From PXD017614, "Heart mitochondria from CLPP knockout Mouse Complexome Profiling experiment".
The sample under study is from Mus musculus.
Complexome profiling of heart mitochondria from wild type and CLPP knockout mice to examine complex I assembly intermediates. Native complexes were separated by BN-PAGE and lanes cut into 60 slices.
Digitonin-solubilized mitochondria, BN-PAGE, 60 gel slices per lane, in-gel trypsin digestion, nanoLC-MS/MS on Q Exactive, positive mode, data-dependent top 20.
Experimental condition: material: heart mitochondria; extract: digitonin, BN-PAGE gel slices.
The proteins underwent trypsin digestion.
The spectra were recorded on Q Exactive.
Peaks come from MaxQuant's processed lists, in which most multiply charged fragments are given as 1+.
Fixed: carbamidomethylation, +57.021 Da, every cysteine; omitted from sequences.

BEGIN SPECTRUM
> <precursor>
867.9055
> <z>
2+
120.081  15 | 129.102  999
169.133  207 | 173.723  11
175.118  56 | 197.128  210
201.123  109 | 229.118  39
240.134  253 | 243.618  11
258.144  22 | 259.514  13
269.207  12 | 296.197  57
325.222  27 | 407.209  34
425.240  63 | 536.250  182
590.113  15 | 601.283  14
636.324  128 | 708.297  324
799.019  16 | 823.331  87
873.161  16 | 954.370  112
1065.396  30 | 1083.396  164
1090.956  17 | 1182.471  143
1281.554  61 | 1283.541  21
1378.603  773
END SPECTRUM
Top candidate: VEKPVVEMDGDEMTR
Confidence: 99%
Molecular formula: C71H119N19O27S2
Calculated mass: 1733.7964 Da
Precursor mass error: +0.0 ppm
Bond coverage: 11 of 14
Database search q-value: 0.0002
Source protein: Isocitrate dehydrogenase [NADP], mitochondrial (Idh2, P54071)
Position in protein: 46-60
Protein's organism: Mus musculus
Assigned peaks: int(PV-CO) = 169.133, y1 = 175.118, int(PV) = 197.128, a2 = 201.123, b2 = 229.118, int(EK-H2O) = 240.134, int(EK) = 258.144, int(PVV) = 296.197, int(KPV) = 325.222, y3 = 407.209, int(PVVE) = 425.240, y4 = 536.250, y6 = 708.297, y7 = 823.331, y8 = 954.370, y9-H2O = 1065.396, y9 = 1083.396, y10 = 1182.471, y11 = 1281.554, y12 = 1378.603